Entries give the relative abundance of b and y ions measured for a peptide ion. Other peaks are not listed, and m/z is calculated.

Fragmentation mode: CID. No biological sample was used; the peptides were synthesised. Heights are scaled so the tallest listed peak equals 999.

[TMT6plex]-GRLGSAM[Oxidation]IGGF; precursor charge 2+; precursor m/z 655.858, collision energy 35
223.1077 | 81 "y2"; 280.1292 | 93 "y3"; 287.1917 | 35 "b1";
350.7188 | 58 "b5^2"; 386.2374 | 139 "b6^2"; 393.2133 | 116 "y4";
443.2928 | 128 "b2"; 459.7551 | 616 "b7^2"; 512.7659 | 825 "y10^2";
516.2971 | 488 "b8^2"; 540.2487 | 70 "y5"; 544.8078 | 627 "b9^2";
556.3768 | 70 "b3"; 573.3185 | 999 "b10^2"; 611.2858 | 35 "y6";
613.3983 | 58 "b4"; 700.4304 | 46 "b5"; 755.3392 | 70 "y8";
771.4675 | 151 "b6"; 868.4233 | 58 "y9"; 918.5029 | 186 "b7";
1024.5244 | 70 "y10"; 1031.5869 | 58 "b8"; 1088.6084 | 151 "b9";
1145.6299 | 23 "b10"

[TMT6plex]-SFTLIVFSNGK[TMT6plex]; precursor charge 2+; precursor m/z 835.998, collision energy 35
317.2022 | 70 "b1"; 376.2757 | 230 "y1"; 391.2239 | 20 "y5^2";
433.2972 | 110 "y2"; 440.7581 | 20 "y6^2"; 464.2707 | 140 "b2";
497.3002 | 10 "y7^2"; 547.3401 | 270 "y3"; 565.3184 | 310 "b3";
604.3660 | 10 "y9^2"; 634.3721 | 300 "y4"; 677.9003 | 50 "y10^2";
678.4024 | 549 "b4"; 781.4406 | 929 "y5"; 791.4865 | 999 "b5";
880.5090 | 699 "y6"; 890.5549 | 569 "b6"; 993.5930 | 380 "y7";
1037.6233 | 220 "b7"; 1106.6771 | 180 "y8"; 1124.6553 | 150 "b8";
1207.7247 | 170 "y9"; 1238.6982 | 60 "b9"; 1295.7197 | 80 "b10";
1354.7932 | 90 "y10"

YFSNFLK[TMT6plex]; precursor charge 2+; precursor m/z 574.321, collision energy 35
311.1390 | 160 "b2"; 375.7392 | 40 "y4^2"; 376.2757 | 889 "y1";
398.1711 | 60 "b3"; 419.2552 | 90 "y5^2"; 489.3598 | 999 "y2";
492.7894 | 50 "y6^2"; 512.2140 | 90 "b4"; 636.4282 | 260 "y3";
659.2824 | 350 "b5"; 750.4711 | 130 "y4"; 772.3665 | 190 "b6";
837.5032 | 519 "y5"

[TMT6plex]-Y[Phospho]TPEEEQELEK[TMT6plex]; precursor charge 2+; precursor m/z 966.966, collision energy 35
376.2757 | 330 "y1"; 473.1999 | 280 "b1"; 505.3183 | 200 "y2";
574.2476 | 330 "b2"; 618.4024 | 330 "y3"; 671.3003 | 30 "b3";
680.3457 | 20 "y9^2"; 730.8695 | 30 "y10^2"; 747.4450 | 170 "y4";
800.3429 | 380 "b4"; 875.5035 | 290 "y5"; 929.3855 | 360 "b5";
1004.5461 | 340 "y6"; 1058.4281 | 310 "b6"; 1133.5887 | 410 "y7";
1186.4867 | 160 "b7"; 1262.6313 | 40 "y8"; 1315.5293 | 310 "b8";
1359.6841 | 999 "y9"; 1428.6133 | 200 "b9"; 1460.7318 | 320 "y10";
1557.6559 | 380 "b10"

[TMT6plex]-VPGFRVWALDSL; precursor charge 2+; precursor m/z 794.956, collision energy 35
329.2386 | 180 "b1"; 536.3187 | 20 "b7^2"; 571.8372 | 40 "b8^2";
628.3793 | 40 "b9^2"; 630.3813 | 10 "b4"; 685.8928 | 999 "b10^2";
729.4088 | 70 "b11^2"; 1142.6672 | 20 "b8"; 1260.6736 | 500 "y11"

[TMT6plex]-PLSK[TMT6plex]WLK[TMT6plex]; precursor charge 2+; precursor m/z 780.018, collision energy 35
376.2757 | 999 "y1"; 440.3070 | 270 "b2"; 442.8021 | 130 "b4^2";
489.3598 | 420 "y2"; 516.8521 | 100 "y4^2"; 527.3391 | 230 "b3";
535.8418 | 190 "b5^2"; 560.3682 | 290 "y5^2"; 592.3838 | 579 "b6^2";
616.9102 | 40 "y6^2"; 675.4391 | 689 "y3"; 884.5970 | 480 "b4";
1032.6970 | 290 "y4"; 1070.6763 | 470 "b5"; 1119.7290 | 579 "y5";
1183.7604 | 779 "b6"; 1232.8131 | 150 "y6"

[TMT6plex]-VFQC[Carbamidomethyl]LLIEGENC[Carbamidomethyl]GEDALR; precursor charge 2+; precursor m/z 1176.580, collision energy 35
329.2386 | 20 "b1"; 359.2401 | 160 "y3"; 474.2671 | 90 "y4";
476.3070 | 130 "b2"; 603.3097 | 20 "y5"; 604.3656 | 200 "b3";
660.3311 | 60 "y6"; 764.3962 | 340 "b4"; 820.3618 | 80 "y7";
877.4803 | 589 "b5"; 934.4047 | 330 "y8"; 990.5644 | 999 "b6";
1012.4642 | 10 "y17^2"; 1063.4473 | 80 "y9"; 1103.6484 | 789 "b7";
1120.4688 | 929 "y10"; 1232.6910 | 769 "b8"; 1249.5114 | 669 "y11";
1289.7125 | 70 "b9"; 1362.5955 | 559 "y12"; 1418.7551 | 200 "b10";
1475.6794 | 370 "y13"; 1532.7980 | 80 "b11"; 1588.7635 | 180 "y14";
1692.8287 | 30 "b12"; 1748.7942 | 180 "y15"; 1749.8501 | 140 "b13";
1876.8528 | 70 "y16"; 1878.8927 | 70 "b14"; 1993.9197 | 200 "b15"